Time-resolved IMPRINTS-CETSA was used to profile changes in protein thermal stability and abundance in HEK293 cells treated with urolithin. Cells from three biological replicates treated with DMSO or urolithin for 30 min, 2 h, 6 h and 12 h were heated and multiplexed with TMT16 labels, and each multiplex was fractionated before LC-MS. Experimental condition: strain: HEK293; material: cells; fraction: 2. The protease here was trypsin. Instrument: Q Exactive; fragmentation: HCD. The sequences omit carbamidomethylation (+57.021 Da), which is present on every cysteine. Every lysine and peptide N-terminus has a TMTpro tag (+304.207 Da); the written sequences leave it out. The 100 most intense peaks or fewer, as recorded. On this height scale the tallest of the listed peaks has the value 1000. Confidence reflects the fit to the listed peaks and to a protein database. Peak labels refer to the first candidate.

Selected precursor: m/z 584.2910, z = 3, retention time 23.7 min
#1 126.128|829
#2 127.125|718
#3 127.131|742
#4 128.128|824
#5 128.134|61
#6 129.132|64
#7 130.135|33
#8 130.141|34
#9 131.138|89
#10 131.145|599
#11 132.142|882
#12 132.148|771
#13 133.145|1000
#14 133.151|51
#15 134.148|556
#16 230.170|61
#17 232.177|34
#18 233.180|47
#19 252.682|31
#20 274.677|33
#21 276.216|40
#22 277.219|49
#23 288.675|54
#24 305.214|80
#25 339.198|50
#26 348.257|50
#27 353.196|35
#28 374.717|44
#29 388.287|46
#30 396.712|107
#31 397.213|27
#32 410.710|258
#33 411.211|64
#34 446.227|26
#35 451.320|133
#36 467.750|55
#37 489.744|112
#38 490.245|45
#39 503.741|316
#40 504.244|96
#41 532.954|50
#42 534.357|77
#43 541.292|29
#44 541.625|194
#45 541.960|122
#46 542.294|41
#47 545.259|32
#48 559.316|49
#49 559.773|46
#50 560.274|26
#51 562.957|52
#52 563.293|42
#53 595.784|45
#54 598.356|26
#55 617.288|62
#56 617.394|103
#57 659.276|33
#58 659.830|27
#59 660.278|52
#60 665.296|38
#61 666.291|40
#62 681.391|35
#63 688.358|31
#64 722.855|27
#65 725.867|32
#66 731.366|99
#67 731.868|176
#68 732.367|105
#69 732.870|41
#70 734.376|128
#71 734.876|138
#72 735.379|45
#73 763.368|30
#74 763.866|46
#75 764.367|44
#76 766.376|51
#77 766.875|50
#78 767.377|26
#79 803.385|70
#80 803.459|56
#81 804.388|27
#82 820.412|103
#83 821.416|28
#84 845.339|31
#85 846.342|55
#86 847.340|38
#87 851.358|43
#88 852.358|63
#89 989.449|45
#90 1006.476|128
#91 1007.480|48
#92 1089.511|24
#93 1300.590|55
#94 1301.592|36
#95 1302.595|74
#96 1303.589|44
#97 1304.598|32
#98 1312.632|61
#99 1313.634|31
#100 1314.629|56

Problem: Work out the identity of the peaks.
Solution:
* 133.145 = tag reporter
* 132.142 = tag reporter
* 126.128 = tag reporter
* 128.128 = tag reporter
* 132.148 = tag reporter
* 127.131 = tag reporter
* 127.125 = tag reporter
* 131.145 = tag reporter
* 134.148 = tag reporter
* 503.741 = b6(2+)
* 410.710 = b4(2+)
* 451.320 = y1
* 1006.476 = b6
* 820.412 = b4
* 504.244 = b6(2+) isotope
* 131.138 = tag reporter
* 305.214 = intact tag
* 534.357 = y2-CH4SO
* 803.385 = b4-NH3
* 411.211 = b4(2+) isotope
* 129.132 = tag reporter
* 128.134 = tag reporter
* 288.675 = b2(2+)
* 562.957 = p-CH4SO(3+)
* 133.151 = tag reporter
* 559.316 = b2-NH3
* 1007.480 = b6 isotope
* 989.449 = b6-NH3
* 563.293 = p-CH4SO(3+) isotope
* 681.391 = y3-CH4SO
* 353.196 = b3(2+)
* 130.141 = tag reporter
* 130.135 = tag reporter
* 688.358 = b3-NH3
* 821.416 = b4 isotope
* 804.388 = b4-NH3 isotope
* 446.227 = b5(2+)
* 598.356 = y2
* 1089.511 = b7-CH4SO

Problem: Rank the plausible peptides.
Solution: RDEDADM[Oxidation]M[Oxidation]K (confident)